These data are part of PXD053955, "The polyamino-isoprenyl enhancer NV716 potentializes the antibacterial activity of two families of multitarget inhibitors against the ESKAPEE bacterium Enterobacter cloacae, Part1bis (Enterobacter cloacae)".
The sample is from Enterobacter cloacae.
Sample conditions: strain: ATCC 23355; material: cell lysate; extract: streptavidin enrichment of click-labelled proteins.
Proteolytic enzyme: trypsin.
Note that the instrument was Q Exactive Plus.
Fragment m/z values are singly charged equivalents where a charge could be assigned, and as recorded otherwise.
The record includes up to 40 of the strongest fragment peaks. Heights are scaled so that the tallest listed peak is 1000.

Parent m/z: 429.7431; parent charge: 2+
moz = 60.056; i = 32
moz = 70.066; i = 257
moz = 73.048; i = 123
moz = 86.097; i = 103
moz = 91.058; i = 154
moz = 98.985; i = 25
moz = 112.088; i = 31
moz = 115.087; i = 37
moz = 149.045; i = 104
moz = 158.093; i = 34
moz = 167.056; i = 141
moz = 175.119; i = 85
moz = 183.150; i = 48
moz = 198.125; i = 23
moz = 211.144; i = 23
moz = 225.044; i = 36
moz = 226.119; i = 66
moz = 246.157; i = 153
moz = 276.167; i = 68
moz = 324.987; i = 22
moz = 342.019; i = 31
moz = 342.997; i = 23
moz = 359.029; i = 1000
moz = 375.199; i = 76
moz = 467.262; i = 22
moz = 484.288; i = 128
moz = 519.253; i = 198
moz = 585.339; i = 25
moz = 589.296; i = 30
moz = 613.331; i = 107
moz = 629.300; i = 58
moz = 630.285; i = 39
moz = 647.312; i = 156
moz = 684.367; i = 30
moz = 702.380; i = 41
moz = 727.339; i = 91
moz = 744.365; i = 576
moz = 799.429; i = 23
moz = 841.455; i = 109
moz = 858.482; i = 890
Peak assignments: 175.119 -> y1 +R; 246.157 -> y2 +A; 375.199 -> y3 +E; 589.296 -> y5 +VD; 702.380 -> y6 +I; 484.288 -> b4; 613.331 -> b5 +E; 684.367 -> b6 +A; 158.093 -> y1-NH3; 467.262 -> b4-NH3; 585.339 -> a5; 858.482 -> precursor; 86.097 -> imm. L/I; 112.088 -> imm. R-NH3
Peptide matches:
- RIVDEAR	0.98
Formula: C35H63N13O12; Monoisotopic mass: 857.4719 Da; Bonds covered: 5 of 6; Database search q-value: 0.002; Measured neutral mass: 857.472 Da